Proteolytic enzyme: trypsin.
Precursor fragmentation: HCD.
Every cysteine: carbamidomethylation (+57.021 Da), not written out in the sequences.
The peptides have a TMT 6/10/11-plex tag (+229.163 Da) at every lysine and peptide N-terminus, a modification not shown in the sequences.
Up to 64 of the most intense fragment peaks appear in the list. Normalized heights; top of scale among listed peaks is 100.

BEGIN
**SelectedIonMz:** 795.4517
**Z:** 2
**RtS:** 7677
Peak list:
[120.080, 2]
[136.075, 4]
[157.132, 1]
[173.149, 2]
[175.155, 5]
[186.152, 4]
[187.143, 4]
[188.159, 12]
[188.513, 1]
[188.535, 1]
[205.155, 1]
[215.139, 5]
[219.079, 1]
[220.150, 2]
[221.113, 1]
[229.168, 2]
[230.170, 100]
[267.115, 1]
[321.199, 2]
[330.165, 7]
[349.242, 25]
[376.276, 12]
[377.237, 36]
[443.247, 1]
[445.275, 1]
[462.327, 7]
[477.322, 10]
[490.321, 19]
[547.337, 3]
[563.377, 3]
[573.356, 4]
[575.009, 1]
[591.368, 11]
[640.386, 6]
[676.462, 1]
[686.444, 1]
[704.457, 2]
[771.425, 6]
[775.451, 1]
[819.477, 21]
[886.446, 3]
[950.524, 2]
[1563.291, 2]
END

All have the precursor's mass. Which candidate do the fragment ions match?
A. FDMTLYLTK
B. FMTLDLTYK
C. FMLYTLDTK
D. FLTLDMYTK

D; FLTLDMYTK. Matched b and y ions: 3 for A, 4 for B, 3 for C and 11 for D.

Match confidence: near certain
Peak labels: y1 376.276, y2 477.322, y3 640.386, y4 771.425, y5 886.446, b1 377.237, b2 490.321, b3 591.368, b4 704.457, b5 819.477, b6 950.524, b3-18 573.356, b4-18 686.444, a1 349.242, a2 462.327, a3 563.377, a4 676.462, internal LT-28 187.143, internal LT 215.139, internal TLD 330.165, internal LTLD 443.247, Imm-F 120.080, Imm-Y 136.075, whole tag 230.170